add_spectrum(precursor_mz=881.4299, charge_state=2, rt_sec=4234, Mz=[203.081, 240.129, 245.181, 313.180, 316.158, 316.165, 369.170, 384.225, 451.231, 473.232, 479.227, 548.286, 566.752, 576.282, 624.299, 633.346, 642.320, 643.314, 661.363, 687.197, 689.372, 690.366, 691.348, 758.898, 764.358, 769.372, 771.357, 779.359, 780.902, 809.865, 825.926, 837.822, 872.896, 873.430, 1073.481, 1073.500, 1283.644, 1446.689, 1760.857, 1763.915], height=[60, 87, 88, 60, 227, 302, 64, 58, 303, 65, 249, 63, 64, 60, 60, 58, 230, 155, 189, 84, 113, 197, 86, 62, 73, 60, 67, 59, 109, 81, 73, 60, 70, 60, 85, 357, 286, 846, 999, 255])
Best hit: MAIYPIPVWNEGDTR - 90%
Chemical formula: C80H120N20O23S; Monoisotopic mass: 1760.8556 Da; Intensity explained: 44%; Backbone bonds with an ion: 5 of 14; Order not fixed by the main ion series: M1-A2, P7-R15
Assigned peaks: 203.081 -> b2, 316.165 -> b3, 451.231 -> a4, 479.227 -> b4, 548.286 -> a5, 576.282 -> b5, 642.320 -> y11 2+, 689.372 -> b6, 1073.500 -> y9, 1283.644 -> y11, 1446.689 -> y12

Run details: Digestion was done with trypsin.